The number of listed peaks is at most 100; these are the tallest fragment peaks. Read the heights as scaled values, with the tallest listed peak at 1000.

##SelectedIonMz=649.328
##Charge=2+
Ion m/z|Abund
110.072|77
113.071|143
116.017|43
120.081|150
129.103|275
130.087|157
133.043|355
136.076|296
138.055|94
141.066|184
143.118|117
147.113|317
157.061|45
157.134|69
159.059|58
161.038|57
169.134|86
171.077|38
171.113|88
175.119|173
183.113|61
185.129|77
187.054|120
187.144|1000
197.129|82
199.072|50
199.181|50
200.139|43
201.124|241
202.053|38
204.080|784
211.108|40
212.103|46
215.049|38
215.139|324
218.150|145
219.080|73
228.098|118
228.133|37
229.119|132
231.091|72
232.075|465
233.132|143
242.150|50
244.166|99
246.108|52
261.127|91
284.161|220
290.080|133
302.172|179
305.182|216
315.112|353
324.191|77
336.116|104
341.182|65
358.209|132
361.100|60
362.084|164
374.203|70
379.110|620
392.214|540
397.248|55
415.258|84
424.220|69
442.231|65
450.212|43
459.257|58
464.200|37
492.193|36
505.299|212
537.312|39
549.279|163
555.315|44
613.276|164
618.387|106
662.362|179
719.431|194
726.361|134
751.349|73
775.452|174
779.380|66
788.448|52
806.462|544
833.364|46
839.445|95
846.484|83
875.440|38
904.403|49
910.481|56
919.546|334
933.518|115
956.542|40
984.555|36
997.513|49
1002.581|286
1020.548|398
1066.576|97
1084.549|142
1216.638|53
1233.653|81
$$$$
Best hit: C[+57.0215]AM[+15.9949]LSTLISSAK, probability 99%
Molecular formula: C53H96N14O19S2
Calculated mass: 1296.6418 Da
Explained intensity: 49%
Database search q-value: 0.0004
Source protein: Uncharacterized protein LOC118274608 (LOC118274608, A0A9R0EPW5)
Location: 353-364
Protein's organism: Spodoptera frugiperda
Observed mass: 1296.641 Da
Order taken from the database: C1-A2
Annotation: 129.103 -> y1-H2O; 130.087 -> y1-NH3; 133.043 -> a1; 147.113 -> y1; 200.139 -> y2-H2O; 201.124 -> y2-NH3; 204.080 -> a2; 218.150 -> y2; 228.098 -> SSA-H2O internal; 232.075 -> b2; 246.108 -> SSA internal; 284.161 -> LST-H2O internal; 302.172 -> LST internal; 305.182 -> y3; 315.112 -> b3-CH4SO; 361.100 -> b3-H2O; 374.203 -> y4-H2O; 379.110 -> b3; 392.214 -> y4; 415.258 -> LSTL internal; 464.200 -> a4; 492.193 -> b4; 505.299 -> y5; 618.387 -> y6; 719.431 -> y7; 788.448 -> y8-H2O; 806.462 -> y8; 919.546 -> y9; 1002.581 -> y10-CH4SO; 1066.576 -> y10

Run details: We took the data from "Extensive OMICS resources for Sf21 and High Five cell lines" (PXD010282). The study covers Spodoptera frugiperda and Trichoplusia ni. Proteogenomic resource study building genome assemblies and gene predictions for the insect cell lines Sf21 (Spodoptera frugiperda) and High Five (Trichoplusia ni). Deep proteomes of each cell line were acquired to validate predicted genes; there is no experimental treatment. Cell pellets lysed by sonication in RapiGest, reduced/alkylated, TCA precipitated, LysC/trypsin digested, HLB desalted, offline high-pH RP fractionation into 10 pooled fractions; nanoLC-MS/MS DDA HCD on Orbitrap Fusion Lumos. Conditions of this sample: strain: Sf21; material: cells; extract: tryptic peptides, high pH reversed-phase prefractionated; method: MaxQuant Andromeda peak list, HCD FTMS. Digestion protease: trypsin. Multiply charged fragments may be listed at their singly charged m/z, since the data were charge-deconvoluted.